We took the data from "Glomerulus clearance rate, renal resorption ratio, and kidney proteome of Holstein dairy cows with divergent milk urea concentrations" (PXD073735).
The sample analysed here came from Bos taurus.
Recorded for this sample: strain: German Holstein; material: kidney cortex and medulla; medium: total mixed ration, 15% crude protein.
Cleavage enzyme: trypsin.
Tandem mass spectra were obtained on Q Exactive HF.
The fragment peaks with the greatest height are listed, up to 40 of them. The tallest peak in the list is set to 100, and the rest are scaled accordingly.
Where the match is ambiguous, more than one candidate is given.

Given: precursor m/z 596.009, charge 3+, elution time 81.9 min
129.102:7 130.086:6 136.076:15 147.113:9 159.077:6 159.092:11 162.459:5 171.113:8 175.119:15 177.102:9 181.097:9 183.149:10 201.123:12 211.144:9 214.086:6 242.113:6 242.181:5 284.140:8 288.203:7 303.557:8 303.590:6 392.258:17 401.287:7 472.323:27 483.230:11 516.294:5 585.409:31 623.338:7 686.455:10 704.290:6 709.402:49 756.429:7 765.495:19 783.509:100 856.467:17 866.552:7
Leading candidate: LPWAQLFM(ox)PTIALLR 99%
Chemical formula: C86H136N20O19S | Matched intensity: 69% | Backbone bonds with an ion: 10 of 14 | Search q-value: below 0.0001 | Protein: Glutathione hydrolase 5 proenzyme (GGT5, A0AAA9TEN6) | Protein positions: 157-171 | Species: Bos taurus | Precursor neutral mass: 1785.005 Da | Order not shown by the fragments: L1-P2, W3-L6
Ion assignments:
Imm-W: 159.092
y1+: 175.119
a2+: 183.149
b2+: 211.144
internal PW: 284.140
y2+: 288.203
y7++: 392.258
y3+: 401.287
y4+: 472.323
y5+: 585.409
y6+: 686.455
b6+: 709.402
y7-H2O+: 765.495
y7+: 783.509
b7+: 856.467
y8-CH4SO+: 866.552